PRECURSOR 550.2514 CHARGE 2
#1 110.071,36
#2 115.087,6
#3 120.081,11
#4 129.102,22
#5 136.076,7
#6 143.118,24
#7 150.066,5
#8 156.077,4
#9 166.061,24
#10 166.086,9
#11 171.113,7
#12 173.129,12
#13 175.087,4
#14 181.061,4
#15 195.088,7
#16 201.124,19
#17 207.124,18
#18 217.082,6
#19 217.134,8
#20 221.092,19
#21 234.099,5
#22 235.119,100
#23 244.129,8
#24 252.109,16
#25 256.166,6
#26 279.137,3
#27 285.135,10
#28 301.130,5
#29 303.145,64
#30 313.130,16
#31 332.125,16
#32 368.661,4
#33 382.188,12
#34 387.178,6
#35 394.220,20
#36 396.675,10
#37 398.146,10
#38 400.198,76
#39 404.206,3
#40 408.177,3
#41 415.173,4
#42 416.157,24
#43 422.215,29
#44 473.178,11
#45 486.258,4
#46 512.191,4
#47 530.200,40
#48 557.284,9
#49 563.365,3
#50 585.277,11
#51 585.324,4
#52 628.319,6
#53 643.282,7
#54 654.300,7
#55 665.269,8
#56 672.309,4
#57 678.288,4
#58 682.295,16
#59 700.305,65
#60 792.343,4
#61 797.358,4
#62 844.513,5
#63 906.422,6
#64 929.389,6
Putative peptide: GIGGHYDPHF - 75%; GLGGHYDPHF - 25%
Mass alone cannot separate the I and L versions.
Fragment annotation (top candidate):
* 110.071 = imm H
* 120.081 = imm F
* 136.076 = imm Y
* 143.118 = a(2)
* 166.086 = y(1)
* 171.113 = b(2)
* 195.088 = internal-GH
* 207.124 = internal-PH-28
* 235.119 = internal-PH
* 252.109 = internal-GGH
* 285.135 = y(2)-18
* 301.130 = internal-HY
* 303.145 = y(2)
* 382.188 = y(3)-18
* 394.220 = a(5)
* 400.198 = y(3)
* 404.206 = b(5)-18
* 408.177 = y(6)^2+
* 415.173 = internal-GGHY
* 416.157 = internal-HYD
* 422.215 = b(5)
* 473.178 = internal-GHYD
* 557.284 = a(6)
* 585.277 = b(6)
* 672.309 = a(7)
* 678.288 = y(5)
* 682.295 = b(7)-18
* 700.305 = b(7)
* 797.358 = b(8)
* 929.389 = y(8)

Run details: The sample comes from Caenorhabditis elegans. Sample conditions: strain: syp-4::ha(ie29); gfp::cosa-1(meIs8); genotype: HA-tagged SYP-4, GFP-tagged COSA-1; material: meiotic nuclei from germline; time: young adult (48 hours after L1); medium: peptone-enriched nematode growth medium with E. coli OP50; treatment: bait: anti-HA antibody (SYP-4::HA); extract: anti-HA immunoprecipitation, in-gel digestion. Digestion enzyme: chymotrypsin.